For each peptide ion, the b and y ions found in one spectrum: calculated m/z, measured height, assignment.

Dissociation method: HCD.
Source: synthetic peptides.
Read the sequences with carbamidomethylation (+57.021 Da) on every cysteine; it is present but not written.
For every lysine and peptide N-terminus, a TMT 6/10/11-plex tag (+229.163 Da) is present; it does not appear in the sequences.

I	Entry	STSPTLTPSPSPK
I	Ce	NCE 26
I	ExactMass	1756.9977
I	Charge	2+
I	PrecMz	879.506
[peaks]
moz:317.2022, i:11, id:b1
moz:418.2499, i:11, id:b2
moz:473.3285, i:56, id:y2
moz:505.2820, i:39, id:b3
moz:627.3688, i:6, id:y10++
moz:657.4133, i:39, id:y4
moz:703.3824, i:11, id:b5
moz:744.4453, i:6, id:y5
moz:816.4664, i:39, id:b6
moz:841.4981, i:100, id:y6
moz:917.5141, i:78, id:b7
moz:942.5458, i:33, id:y7
moz:1055.6299, i:6, id:y8
moz:1101.5989, i:17, id:b9
moz:1253.7302, i:22, id:y10
moz:1285.6837, i:17, id:b11

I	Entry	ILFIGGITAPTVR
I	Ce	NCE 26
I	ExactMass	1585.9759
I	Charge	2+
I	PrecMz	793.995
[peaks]
moz:175.1190, i:35, id:y1
moz:274.1874, i:3, id:y2
moz:343.2543, i:100, id:b1
moz:456.3383, i:72, id:b2
moz:472.2878, i:22, id:y4
moz:543.3250, i:11, id:y5
moz:603.4067, i:58, id:b3
moz:644.3726, i:16, id:y6
moz:716.4908, i:65, id:b4
moz:773.5123, i:18, id:b5
moz:814.4781, i:17, id:y8
moz:830.5338, i:8, id:b6
moz:871.4996, i:74, id:y9
moz:943.6178, i:14, id:b7
moz:984.5837, i:34, id:y10
moz:1044.6655, i:10, id:b8
moz:1115.7026, i:19, id:b9
moz:1131.6521, i:40, id:y11
moz:1244.7361, i:53, id:y12

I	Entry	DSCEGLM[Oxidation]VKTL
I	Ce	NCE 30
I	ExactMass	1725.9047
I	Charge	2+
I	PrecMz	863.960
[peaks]
moz:345.1971, i:100, id:b1
moz:432.2292, i:34, id:b2
moz:590.4075, i:63, id:y3
moz:592.2598, i:24, id:b3
moz:689.4759, i:33, id:y4
moz:721.3024, i:65, id:b4
moz:747.8885, i:74, id:b9++
moz:778.3239, i:31, id:b5
moz:798.4123, i:40, id:b10++
moz:891.4080, i:49, id:b6
moz:949.5953, i:3, id:y6
moz:1006.6168, i:15, id:y7
moz:1038.4434, i:13, id:b7
moz:1135.6594, i:4, id:y8
moz:1137.5117, i:10, id:b8
moz:1295.6901, i:3, id:y9
moz:1382.7220, i:8, id:y10

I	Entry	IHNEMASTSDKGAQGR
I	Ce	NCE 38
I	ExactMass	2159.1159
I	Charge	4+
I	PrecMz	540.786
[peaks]
moz:175.1190, i:6, id:y1
moz:232.1404, i:2, id:y2
moz:240.6602, i:22, id:b2++
moz:297.6817, i:51, id:b3++
moz:343.2543, i:18, id:b1
moz:360.1990, i:2, id:y3
moz:362.2030, i:100, id:b4++
moz:423.2614, i:44, id:y6++
moz:427.7232, i:14, id:b5++
moz:431.2361, i:2, id:y4
moz:463.2418, i:4, id:b6++
moz:480.3132, i:36, id:b2
moz:480.7748, i:7, id:y7++
moz:488.2576, i:5, id:y5
moz:524.2908, i:22, id:y8++
moz:574.8147, i:18, id:y9++
moz:594.3561, i:7, id:b3
moz:606.6302, i:1, id:y15+++
moz:618.3307, i:62, id:y10++
moz:653.8492, i:76, id:y11++
moz:719.3695, i:29, id:y12++
moz:723.3987, i:8, id:b4
moz:783.8908, i:8, id:y13++
moz:840.9123, i:3, id:y14++
moz:854.4392, i:2, id:b5

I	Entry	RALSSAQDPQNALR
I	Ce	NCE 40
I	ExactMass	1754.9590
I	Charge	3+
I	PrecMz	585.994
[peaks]
moz:175.1190, i:29, id:y1
moz:193.6393, i:5, id:b1++
moz:229.1579, i:3, id:b2++
moz:285.6999, i:2, id:b3++
moz:288.2030, i:4, id:y2
moz:329.2159, i:4, id:b4++
moz:349.7008, i:9, id:y6++
moz:359.2401, i:10, id:y3
moz:372.7319, i:12, id:b5++
moz:386.2713, i:3, id:b1
moz:408.2505, i:9, id:b6++
moz:472.2798, i:18, id:b7++
moz:473.2831, i:16, id:y4
moz:529.7932, i:72, id:b8++
moz:578.3196, i:3, id:b9++
moz:601.3416, i:13, id:y5
moz:642.3489, i:5, id:b10++
moz:657.4245, i:2, id:b4
moz:698.3944, i:100, id:y6
moz:734.8889, i:1, id:b12++
moz:744.4565, i:6, id:b5
moz:813.4213, i:6, id:y7
moz:815.4937, i:8, id:b6
moz:941.4799, i:3, id:y8
moz:943.5522, i:3, id:b7
moz:1012.5170, i:1, id:y9
moz:1058.5792, i:9, id:b8

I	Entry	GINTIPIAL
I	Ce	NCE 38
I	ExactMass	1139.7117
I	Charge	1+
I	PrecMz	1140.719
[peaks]
moz:203.1390, i:2, id:y2
moz:287.1917, i:18, id:b1
moz:400.2757, i:18, id:b2
moz:413.2758, i:3, id:y4
moz:514.3187, i:53, id:b3
moz:615.3663, i:100, id:b4
moz:728.4504, i:30, id:b5
moz:825.5032, i:3, id:b6
moz:938.5872, i:2, id:b7

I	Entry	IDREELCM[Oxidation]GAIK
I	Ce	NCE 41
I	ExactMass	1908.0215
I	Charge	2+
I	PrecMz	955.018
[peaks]
moz:343.2543, i:15, id:b1
moz:376.2757, i:100, id:y1
moz:458.2812, i:35, id:b2
moz:489.3598, i:22, id:y2
moz:560.3969, i:9, id:y3
moz:614.3823, i:12, id:b3
moz:617.4184, i:21, id:y4
moz:675.3232, i:2, id:b9++
moz:743.4249, i:10, id:b4
moz:872.4675, i:25, id:b5
moz:985.5516, i:14, id:b6
moz:1037.5685, i:4, id:y7
moz:1145.5823, i:4, id:b7
moz:1533.7603, i:2, id:b11

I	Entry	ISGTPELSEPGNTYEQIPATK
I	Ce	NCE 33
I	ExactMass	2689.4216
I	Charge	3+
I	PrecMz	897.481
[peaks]
moz:323.2103, i:7, id:y4++
moz:343.2543, i:4, id:b1
moz:376.2757, i:21, id:y1
moz:430.2863, i:3, id:b2
moz:477.3234, i:9, id:y2
moz:487.3078, i:2, id:b3
moz:548.3605, i:5, id:y3
moz:588.3555, i:16, id:b4
moz:645.4133, i:100, id:y4
moz:758.4974, i:7, id:y5
moz:774.4170, i:5, id:y12++
moz:814.4508, i:10, id:b6
moz:886.5559, i:3, id:y6
moz:927.5349, i:10, id:b7
moz:1014.5669, i:9, id:b8
moz:1015.5985, i:7, id:y7
moz:1143.6095, i:33, id:b9
moz:1178.6619, i:2, id:y8
moz:1297.6837, i:2, id:b11
moz:1411.7267, i:3, id:b12